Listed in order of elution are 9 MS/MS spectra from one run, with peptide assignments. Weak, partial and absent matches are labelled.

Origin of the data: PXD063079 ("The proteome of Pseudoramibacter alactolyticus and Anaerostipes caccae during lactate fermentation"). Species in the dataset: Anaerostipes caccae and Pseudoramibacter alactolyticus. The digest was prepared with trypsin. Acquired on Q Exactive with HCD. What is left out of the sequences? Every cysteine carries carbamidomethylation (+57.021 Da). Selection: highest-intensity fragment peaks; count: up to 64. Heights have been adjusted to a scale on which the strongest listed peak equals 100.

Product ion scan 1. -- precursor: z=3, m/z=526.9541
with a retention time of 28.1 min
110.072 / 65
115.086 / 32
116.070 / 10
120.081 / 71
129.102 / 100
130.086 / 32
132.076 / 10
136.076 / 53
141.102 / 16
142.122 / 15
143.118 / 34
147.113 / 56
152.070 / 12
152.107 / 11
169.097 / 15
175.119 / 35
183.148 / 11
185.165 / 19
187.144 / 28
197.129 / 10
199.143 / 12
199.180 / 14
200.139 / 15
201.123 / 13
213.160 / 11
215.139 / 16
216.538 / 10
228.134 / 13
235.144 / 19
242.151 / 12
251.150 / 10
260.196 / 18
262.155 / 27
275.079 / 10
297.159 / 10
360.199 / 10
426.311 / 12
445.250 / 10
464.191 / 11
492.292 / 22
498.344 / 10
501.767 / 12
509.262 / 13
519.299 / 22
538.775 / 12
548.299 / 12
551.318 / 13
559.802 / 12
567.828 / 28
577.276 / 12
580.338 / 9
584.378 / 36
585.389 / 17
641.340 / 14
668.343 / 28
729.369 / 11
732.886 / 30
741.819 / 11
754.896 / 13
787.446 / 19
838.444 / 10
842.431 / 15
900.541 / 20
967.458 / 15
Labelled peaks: 147.113 y1; 260.196 y2; 787.446 y6; 900.541 y7; 519.299 y8++; 567.828 y9++; 732.886 y12++; 215.139 b2; 129.102 y1-H2O; 130.086 y1-NH3; 197.129 b2-H2O; 187.144 a2; 464.191 int(DNPH); 110.072 imm. H; 136.076 imm. Y
Proposed peptide: LTDNPHLNLYHLK at M+1
Conf.: 99%
Elemental formula: C72H112N20O20
Residues the ladder does not order: D3-N4, N8-H11

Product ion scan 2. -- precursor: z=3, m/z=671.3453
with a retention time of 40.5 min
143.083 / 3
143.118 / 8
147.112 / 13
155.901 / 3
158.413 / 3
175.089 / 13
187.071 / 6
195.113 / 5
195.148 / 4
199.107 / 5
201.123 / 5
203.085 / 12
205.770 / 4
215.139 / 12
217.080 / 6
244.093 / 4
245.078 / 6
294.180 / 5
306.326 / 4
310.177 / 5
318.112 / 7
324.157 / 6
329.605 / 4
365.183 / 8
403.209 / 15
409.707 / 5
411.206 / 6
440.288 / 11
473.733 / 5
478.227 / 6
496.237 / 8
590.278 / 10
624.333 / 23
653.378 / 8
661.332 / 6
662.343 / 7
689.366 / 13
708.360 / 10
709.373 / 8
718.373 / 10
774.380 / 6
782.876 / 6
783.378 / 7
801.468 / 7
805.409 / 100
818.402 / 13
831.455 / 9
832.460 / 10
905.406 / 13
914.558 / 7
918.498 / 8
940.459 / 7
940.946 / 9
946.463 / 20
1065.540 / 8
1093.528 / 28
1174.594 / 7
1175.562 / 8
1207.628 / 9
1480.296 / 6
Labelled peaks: 310.177 y2; 708.360 y6; 805.409 y7; 403.209 y7++; 918.498 y8; 689.366 b6; 818.402 b7; 409.707 b7++; 946.463 b8; 473.733 b8++; 1093.528 b9; 1065.540 a9; 324.157 int(PPE); 624.333 int(PPETAK)
Proposed peptide: KFVNEAEQFIPPETAKY at M+1
Conf.: 90%
Elemental formula: C94H139N21O28
Residues the ladder does not order: K1-A6, P12-A15, K16-Y17

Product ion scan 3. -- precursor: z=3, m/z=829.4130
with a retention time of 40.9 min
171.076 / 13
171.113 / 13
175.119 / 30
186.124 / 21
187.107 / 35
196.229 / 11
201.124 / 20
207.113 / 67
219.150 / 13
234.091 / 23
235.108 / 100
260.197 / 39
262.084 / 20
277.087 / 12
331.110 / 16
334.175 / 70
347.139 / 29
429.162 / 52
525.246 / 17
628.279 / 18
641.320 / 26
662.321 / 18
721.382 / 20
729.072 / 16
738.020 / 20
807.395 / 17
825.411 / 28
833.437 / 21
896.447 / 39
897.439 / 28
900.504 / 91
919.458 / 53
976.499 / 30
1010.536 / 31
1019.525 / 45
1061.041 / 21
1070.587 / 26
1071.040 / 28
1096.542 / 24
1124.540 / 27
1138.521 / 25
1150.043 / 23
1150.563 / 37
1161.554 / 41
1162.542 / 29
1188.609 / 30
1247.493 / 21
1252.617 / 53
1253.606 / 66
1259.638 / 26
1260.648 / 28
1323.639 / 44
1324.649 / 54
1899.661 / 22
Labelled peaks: 260.197 y2; 900.504 y8; 919.458 y16++; 1019.525 y18++; 1150.043 y20++; 187.107 b2; 347.139 b3; 1061.041 y19-H2O++; 1161.554 b21-NH3++; 429.162 int(PSED)
Proposed peptide: SVCTSINEQVCHGIPSEDIVLK at M+1
Conf.: 90%
Elemental formula: C104H173N29O37S2
Residues the ladder does not order: S1-V2, S5-I6, N7-I14, P15-V20, L21-K22

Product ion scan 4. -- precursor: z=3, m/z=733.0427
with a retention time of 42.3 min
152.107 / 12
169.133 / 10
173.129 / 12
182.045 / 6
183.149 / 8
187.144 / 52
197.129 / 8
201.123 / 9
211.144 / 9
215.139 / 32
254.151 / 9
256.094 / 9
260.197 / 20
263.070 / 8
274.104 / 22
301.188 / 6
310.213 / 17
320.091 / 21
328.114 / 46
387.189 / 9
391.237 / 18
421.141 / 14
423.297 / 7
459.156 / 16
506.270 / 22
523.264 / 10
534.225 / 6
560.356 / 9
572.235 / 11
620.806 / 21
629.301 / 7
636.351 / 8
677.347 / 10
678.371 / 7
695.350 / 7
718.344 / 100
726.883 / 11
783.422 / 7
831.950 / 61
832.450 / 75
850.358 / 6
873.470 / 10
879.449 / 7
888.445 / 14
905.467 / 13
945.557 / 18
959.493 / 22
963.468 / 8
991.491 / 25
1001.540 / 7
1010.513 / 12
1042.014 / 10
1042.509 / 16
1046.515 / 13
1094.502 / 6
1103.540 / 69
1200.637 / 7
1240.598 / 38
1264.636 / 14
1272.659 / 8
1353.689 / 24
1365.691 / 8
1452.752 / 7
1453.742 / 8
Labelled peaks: 260.197 y2; 391.237 y3; 506.270 y4; 718.344 y6; 888.445 y8; 1046.515 y10; 1103.540 y11; 1240.598 y12; 620.806 y12++; 1353.689 y13; 677.347 y13++; 1452.752 y14; 726.883 y14++; 783.422 y15++; 831.950 y16++; 905.467 y17++; 991.491 y19++; 1042.014 y20++; 215.139 b2; 387.189 b4; 534.225 b5; 1365.691 b14; 873.470 y17-CH4SO++; 959.493 y19-CH4SO++; 197.129 b2-H2O; 254.151 b3-H2O; 187.144 a2; 183.149 int(PL-CO); 211.144 int(PL); 256.094 int(TGD-H2O); 263.070 int(DM(ox)); 274.104 int(TGD); 310.213 int(PLV); 320.091 int(GDM(ox)); 328.114 int(PDD); 421.141 int(TGDM(ox)); 423.297 int(PLVL); 459.156 int(PDDM); 560.356 int(PLVLH); 572.235 int(PDDMI); 832.450 y16++ M+1; 1042.509 y20++ M+1
Proposed peptide: LTGDM(ox)PLVLHGGTGIPDDMIK at M+1
Conf.: 99%
Elemental formula: C95H158N24O31S2
Residues the ladder does not order: G3-D4, G12-T13, P16-D17, I20-K21

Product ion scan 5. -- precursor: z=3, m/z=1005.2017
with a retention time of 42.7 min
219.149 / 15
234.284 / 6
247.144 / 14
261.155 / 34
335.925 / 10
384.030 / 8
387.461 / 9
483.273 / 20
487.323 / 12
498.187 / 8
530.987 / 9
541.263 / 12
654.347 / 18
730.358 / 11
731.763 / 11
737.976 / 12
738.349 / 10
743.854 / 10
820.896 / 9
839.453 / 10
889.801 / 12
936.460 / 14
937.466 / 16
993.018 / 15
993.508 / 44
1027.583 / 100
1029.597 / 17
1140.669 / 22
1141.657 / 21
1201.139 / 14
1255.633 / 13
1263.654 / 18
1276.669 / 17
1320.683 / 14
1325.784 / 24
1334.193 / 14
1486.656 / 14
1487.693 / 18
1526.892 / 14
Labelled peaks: 261.155 y2; 487.323 y4; 1027.583 y10; 1140.669 y11; 1325.784 y13; 1201.139 y23++; 1334.193 y25++; 889.801 y25+++; 247.144 b2; 483.273 b4; 1487.693 b13; 993.508 b18++; 219.149 a2; 541.263 int(PSGGEL)
Proposed peptide: FVVHESGKQ(deam)EDMVSLGKLPSGGELLINK at M+1
Conf.: 50%
Next best: FVVHESGKQEDMVSLGKLPSGGELLINK at M+2 35%

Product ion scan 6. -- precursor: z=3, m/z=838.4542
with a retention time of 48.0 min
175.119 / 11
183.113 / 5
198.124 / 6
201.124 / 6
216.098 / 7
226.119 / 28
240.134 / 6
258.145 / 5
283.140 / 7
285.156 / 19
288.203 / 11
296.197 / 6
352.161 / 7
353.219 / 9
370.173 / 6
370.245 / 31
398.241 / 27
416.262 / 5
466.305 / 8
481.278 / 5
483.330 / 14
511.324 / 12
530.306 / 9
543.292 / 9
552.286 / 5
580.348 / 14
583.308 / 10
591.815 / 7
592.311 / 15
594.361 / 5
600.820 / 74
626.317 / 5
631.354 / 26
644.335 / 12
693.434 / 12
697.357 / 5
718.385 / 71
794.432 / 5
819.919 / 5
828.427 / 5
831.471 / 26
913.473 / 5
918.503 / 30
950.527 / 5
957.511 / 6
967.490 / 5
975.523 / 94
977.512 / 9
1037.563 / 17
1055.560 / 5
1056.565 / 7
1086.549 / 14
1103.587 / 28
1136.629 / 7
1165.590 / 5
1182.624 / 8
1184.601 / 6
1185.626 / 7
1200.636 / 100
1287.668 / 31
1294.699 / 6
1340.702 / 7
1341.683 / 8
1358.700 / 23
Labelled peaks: 175.119 y1; 288.203 y2; 416.262 y3; 530.306 y4; 631.354 y5; 718.385 y6; 831.471 y7; 918.503 y8; 975.523 y9; 1103.587 y10; 1200.636 y11; 600.820 y11++; 1287.668 y12; 644.335 y12++; 1358.700 y13; 285.156 b4; 398.241 b5; 511.324 b6; 957.511 y9-H2O; 1086.549 y10-NH3; 543.292 y10-H2O++; 1182.624 y11-H2O; 591.815 y11-H2O++; 592.311 y11-NH3++; 1340.702 y13-H2O; 1341.683 y13-NH3; 828.427 y17-NH3++; 594.361 b7-H2O; 693.434 b8-H2O; 950.527 b11-H2O; 1037.563 b12-H2O; 1136.629 b13-H2O; 1294.699 b15-H2O; 370.245 a5; 483.330 a6; 183.113 int(TV-H2O); 198.124 int(PQ-CO); 201.124 int(TV); 216.098 int(TN); 226.119 int(PQ); 240.134 int(ASV-H2O); 258.145 int(ASV); 283.140 int(PQG); 370.173 int(SPQG)
Proposed peptide: GGIGLITVEGASVASPQGSLSTNQLR at M+1
Conf.: 99%
Elemental formula: C106H182N32O38
Residues the ladder does not order: G1-G4, T7-V13

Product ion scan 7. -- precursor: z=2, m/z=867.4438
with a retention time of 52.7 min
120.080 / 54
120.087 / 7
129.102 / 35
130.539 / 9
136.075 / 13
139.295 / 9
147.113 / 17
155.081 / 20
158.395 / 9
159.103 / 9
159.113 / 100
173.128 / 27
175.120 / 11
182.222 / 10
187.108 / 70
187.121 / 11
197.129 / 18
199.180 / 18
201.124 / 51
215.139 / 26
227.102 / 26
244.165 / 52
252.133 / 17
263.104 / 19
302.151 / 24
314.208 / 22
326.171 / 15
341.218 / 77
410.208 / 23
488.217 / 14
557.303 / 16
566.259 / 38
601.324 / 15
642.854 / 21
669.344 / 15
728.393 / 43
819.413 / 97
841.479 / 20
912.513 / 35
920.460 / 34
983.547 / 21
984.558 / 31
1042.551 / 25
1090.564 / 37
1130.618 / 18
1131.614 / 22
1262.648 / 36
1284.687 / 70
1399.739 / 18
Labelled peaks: 147.113 y1; 244.165 y2; 728.393 y6; 841.479 y7; 912.513 y8; 983.547 y9; 1130.618 y10; 1284.687 y12; 642.854 y12++; 187.108 b2; 129.102 y1-H2O; 557.303 y10-NH3++; 159.113 a2; 302.151 int(PGF); 120.080 imm. F; 984.558 y9 M+1; 1131.614 y10 M+1
Proposed peptide: SVFDPGFAAIQENLPK at M+1
Conf.: 90%
Elemental formula: C80H121N19O24
Residues the ladder does not order: S1-V2, F3-D4, P5-G6, Q11-L14

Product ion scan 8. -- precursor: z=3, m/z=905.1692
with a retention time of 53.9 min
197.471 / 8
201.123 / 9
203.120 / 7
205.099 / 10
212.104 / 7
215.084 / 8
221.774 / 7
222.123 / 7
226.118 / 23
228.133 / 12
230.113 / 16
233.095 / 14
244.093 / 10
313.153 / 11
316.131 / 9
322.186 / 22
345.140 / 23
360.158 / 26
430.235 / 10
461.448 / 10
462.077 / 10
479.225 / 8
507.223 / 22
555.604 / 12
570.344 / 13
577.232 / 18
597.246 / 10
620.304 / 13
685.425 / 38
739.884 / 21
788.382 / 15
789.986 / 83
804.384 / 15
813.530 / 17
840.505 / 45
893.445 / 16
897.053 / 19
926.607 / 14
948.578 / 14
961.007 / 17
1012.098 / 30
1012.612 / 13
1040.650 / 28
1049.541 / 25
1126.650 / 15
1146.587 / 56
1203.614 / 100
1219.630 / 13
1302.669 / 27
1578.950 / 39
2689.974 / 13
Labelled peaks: 685.425 y7; 813.530 y8; 926.607 y9; 1040.650 y10; 1578.950 y15; 789.986 y15++; 840.505 y16++; 897.053 y17++; 1012.098 y19++; 233.095 b2; 577.232 b5; 215.084 b2-H2O; 316.131 b3-H2O; 205.099 a2; 313.153 int(PQS); 345.140 int(TQD)
Proposed peptide: MTTQDIETITPQSLINIKPVTAAVK at M+1
Conf.: 90%
Elemental formula: C119H206N30O39S
Residues the ladder does not order: M1-T2, T3-D5, E7-T8, P11-I15, P19-K25

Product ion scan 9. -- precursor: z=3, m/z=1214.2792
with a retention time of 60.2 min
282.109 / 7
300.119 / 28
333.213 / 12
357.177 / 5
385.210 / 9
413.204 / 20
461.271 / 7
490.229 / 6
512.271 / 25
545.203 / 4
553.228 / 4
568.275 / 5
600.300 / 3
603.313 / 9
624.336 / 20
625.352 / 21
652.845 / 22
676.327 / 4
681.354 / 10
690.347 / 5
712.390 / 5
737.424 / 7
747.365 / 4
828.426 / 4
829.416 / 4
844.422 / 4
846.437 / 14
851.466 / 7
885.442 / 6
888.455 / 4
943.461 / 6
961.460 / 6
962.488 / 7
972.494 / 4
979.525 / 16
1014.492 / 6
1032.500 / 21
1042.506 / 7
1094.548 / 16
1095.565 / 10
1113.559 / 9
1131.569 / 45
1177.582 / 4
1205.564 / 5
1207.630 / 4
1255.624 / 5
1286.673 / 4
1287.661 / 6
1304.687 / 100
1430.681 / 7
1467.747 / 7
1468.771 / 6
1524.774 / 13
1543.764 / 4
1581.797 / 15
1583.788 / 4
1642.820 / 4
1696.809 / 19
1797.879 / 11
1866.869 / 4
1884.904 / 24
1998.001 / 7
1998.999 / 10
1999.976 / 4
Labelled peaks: 333.213 y3; 461.271 y4; 624.336 y5; 737.424 y6; 851.466 y7; 979.525 y8; 1094.548 y9; 1207.630 y10; 1304.687 y11; 652.845 y11++; 1467.747 y12; 1524.774 y13; 1581.797 y14; 1696.809 y15; 1797.879 y16; 1884.904 y17; 1998.001 y18; 490.229 b4; 603.313 b5; 690.347 b6; 747.365 b7; 846.437 b8; 961.460 b9; 1032.500 b10; 1131.569 b11; 1430.681 b14; 1543.764 b15; 1642.820 b16; 962.488 y8-NH3; 1286.673 y11-H2O; 1287.661 y11-NH3; 1866.869 y17-H2O; 828.426 b8-H2O; 829.416 b8-NH3; 943.461 b9-H2O; 1014.492 b10-H2O; 1113.559 b11-H2O; 282.109 int(PSD-H2O); 300.119 int(PSD); 357.177 int(DQL); 385.210 int(VDAV); 413.204 int(PSDI); 512.271 int(PSDIV); 568.275 int(PLDQN); 625.352 int(PSDIVI); 681.354 int(PLDQNI); 1998.999 y18 M+1
Proposed peptide: FVDQLSGVDAVPSDIVISTN(deam)GGYPLDQNIYQSVK at M+1
Conf.: 90%
Elemental formula: C162H251N39O56
Residues the ladder does not order: F1-Q4, P12-D14, S32-K34